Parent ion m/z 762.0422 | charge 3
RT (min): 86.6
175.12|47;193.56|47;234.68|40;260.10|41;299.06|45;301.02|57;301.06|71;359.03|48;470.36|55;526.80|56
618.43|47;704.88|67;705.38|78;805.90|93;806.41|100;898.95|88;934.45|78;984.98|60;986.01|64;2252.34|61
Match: SDITAWSDLQDLEEGRPVPR
Match probability: 0.90
Mods: none; Elemental formula: C98H154N28O35; Calculated monoisotopic mass: 2283.1131 Da; Precursor mass error: -3.7 ppm; Matched intensity: 54%; Bond coverage: 7 of 19; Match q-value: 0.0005; Protein match: DUF5069 domain-containing protein (NITMOv2_2389, A0A0K2GD62); Position in protein: 122-141; Taxon: Nitrospira moscoviensis; Precursor neutral mass: 2283.105 Da; Order not fixed by the main ion series: S1-I3, S7-D8, L9-D11, L12-P19
Labelled peaks: 175.12 is y1, 526.80 is y9++, 704.88 is y12++, 705.38 is y12++ isotope, 805.90 is y14++, 806.41 is y14++ isotope, 898.95 is y15++, 934.45 is y16++, 984.98 is y17++

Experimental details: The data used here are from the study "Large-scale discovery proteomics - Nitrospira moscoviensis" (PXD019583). The sample was obtained from Nitrospira moscoviensis. The sample: run type: fraction series; strain: M-1; genome: NZ_CP011801.1; material: cells; medium: NOB mineral salts medium with nitrite; setting: membrane bioreactor, steady state; extract: soluble protein fraction, high pH reversed-phase fractionated; fraction: high pH fraction 4. Digestion of the proteins employed trypsin. The instrument in this experiment was Q Exactive.